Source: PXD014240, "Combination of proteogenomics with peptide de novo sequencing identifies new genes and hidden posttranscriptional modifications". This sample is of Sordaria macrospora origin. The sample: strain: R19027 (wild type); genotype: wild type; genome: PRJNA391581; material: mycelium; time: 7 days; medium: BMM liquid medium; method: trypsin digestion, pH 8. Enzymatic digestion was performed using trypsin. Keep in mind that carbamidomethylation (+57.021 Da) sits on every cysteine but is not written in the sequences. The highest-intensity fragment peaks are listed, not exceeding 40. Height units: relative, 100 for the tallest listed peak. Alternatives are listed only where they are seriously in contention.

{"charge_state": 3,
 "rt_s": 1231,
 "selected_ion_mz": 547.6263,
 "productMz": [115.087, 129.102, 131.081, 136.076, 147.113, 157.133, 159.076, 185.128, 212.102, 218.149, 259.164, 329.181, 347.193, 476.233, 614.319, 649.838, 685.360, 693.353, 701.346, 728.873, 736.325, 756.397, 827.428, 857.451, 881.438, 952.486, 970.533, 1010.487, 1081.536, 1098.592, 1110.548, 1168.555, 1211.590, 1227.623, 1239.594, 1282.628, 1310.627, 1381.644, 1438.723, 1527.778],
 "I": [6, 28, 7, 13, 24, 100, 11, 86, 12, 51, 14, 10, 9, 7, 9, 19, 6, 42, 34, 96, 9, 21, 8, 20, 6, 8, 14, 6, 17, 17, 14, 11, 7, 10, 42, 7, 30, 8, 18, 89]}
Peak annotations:
129.102 → y1-18
131.081 → int AS-28
147.113 → y1
157.133 → a2
159.076 → int AS
185.128 → b2
218.149 → y2
329.181 → y3-18
347.193 → y3
476.233 → y4
614.319 → y10^2
649.838 → y11^2
693.353 → y12^2
701.346 → y6
728.873 → y13^2
857.451 → y7
970.533 → y8
1098.592 → y9
1227.623 → y10
1438.723 → y13-18
1527.778 → y14
Call: LAASAEQLRPQEEAK (prob. 99%)
Chemical formula: C69H117N21O25
Error: +2.5 ppm
Intensity explained: 74%
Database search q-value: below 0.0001
From protein: Phosphoribosylaminoimidazole carboxylase (SMACR_02914, A0A8S9A0F3)
Residues: 426-440
Precursor neutral mass: 1639.857 Da